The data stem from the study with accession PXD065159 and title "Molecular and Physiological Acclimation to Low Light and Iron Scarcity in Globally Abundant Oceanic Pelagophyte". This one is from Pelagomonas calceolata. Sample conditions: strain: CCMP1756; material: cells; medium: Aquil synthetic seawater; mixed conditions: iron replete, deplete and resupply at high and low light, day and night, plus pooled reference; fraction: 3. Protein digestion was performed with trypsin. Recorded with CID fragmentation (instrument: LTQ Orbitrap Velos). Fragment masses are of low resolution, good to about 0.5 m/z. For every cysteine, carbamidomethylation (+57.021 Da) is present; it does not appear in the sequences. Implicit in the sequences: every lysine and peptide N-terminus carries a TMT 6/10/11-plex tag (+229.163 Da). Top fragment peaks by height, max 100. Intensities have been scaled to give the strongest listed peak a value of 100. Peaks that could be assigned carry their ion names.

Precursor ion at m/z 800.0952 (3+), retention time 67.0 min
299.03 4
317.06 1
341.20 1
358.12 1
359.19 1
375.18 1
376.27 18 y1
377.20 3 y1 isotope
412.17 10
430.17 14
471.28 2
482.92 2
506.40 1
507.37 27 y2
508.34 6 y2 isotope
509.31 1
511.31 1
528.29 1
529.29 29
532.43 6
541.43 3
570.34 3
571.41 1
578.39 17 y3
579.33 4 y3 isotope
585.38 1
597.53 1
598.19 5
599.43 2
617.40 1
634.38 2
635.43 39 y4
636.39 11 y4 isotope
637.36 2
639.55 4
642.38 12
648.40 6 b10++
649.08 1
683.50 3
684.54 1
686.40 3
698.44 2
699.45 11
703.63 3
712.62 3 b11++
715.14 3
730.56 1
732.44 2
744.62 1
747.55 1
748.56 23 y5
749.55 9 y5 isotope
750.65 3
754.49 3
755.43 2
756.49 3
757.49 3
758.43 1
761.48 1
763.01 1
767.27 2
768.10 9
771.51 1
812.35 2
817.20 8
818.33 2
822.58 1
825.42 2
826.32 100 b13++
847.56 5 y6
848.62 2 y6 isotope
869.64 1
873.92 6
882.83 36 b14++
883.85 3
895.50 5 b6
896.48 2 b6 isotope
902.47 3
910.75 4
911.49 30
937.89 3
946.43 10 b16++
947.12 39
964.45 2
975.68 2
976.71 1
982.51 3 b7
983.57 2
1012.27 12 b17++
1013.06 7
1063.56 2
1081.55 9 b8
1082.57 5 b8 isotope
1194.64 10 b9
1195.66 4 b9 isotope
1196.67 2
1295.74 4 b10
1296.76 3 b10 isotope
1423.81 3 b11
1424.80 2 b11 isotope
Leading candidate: NDDGTYSVLTQQVIGAMK
Reliability: very strong
Other candidates: none
Chemical formula: C98[13C]8H174N24[15N]2O34S
Calculated monoisotopic mass: 2397.2616 Da
Precursor mass error: +0.9 ppm
Matched intensity: 56%
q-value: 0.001
Precursor neutral mass: 2397.264 Da